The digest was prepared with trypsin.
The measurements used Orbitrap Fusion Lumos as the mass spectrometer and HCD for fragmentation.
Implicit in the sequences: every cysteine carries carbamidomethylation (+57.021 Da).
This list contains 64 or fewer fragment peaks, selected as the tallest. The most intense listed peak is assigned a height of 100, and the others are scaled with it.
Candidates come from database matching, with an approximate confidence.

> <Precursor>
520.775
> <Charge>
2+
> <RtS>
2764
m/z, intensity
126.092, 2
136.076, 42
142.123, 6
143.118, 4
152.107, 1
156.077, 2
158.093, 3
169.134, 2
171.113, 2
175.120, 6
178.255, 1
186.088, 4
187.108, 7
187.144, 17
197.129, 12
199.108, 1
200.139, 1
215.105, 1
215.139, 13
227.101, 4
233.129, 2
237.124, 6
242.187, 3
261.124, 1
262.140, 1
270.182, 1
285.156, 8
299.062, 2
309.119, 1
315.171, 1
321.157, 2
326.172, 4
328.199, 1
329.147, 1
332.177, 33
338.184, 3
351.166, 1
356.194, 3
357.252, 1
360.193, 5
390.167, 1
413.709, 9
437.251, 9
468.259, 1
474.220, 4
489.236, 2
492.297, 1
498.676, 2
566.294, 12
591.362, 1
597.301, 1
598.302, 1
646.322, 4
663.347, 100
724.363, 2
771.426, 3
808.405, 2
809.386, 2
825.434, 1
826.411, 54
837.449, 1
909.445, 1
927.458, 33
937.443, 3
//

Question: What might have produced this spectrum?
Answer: ITYPEVYR
Match confidence: almost certain, 99%

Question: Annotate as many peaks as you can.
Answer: 136.08 -> immonium Y, 158.09 -> y1-NH3, 175.12 -> y1, 187.14 -> a2, 197.13 -> b2-H2O, 199.11 -> internal PE-CO, 215.14 -> b2, 227.10 -> internal PE, 233.13 -> internal YP-CO, 261.12 -> internal YP, 321.16 -> y2-NH3, 326.17 -> internal PEV, 332.18 -> y5++, 338.18 -> y2, 360.19 -> b3-H2O, 390.17 -> internal YPE, 413.71 -> y6++, 437.25 -> y3, 489.24 -> internal YPEV, 566.29 -> y4, 646.32 -> y5-NH3, 663.35 -> y5, 808.41 -> y6-H2O, 809.39 -> y6-NH3, 826.41 -> y6, 909.45 -> y7-H2O, 927.46 -> y7

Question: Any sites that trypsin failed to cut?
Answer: There are none.

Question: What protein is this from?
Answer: Homoserine dehydrogenase (Moth_1307, Q2RIW9), residues 219 to 226; the same sequence is also encoded elsewhere (other genes: 1).

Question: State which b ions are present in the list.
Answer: b2.

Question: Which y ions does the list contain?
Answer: y1, y2, y3, y4, y5, y6 and y7.